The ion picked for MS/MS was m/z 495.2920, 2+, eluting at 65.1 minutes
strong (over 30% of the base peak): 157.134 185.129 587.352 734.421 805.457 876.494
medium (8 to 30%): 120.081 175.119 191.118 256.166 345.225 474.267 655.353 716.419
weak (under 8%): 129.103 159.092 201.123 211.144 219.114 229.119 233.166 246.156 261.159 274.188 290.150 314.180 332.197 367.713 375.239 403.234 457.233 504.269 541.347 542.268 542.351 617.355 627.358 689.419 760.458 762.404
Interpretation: IAAFLEAVR (secure)
Molecular formula: C46H76N12O12 | Error: -1.1 ppm | Matched intensity: 83% | Cleavages seen: 8 of 8 | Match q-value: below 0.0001
Peak labels:
120.08,imm. F
157.13,a2
175.12,y1
185.13,b2
191.12,int. AF-CO
219.11,int. AF
233.17,int. FL-CO
256.17,b3
261.16,int. FL
274.19,y2
290.15,int. AAF
332.20,int. AFL
345.23,y3
367.71,y6(2+)
375.24,a4
403.23,b4
474.27,y4
587.35,y5
734.42,y6
805.46,y7
876.49,y8

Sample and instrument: Organism: Moorella thermoacetica ATCC 39073. Sample details: strain: ATCC 39073. The digest was prepared with trypsin. Spectra were recorded on Orbitrap Fusion Lumos using HCD fragmentation.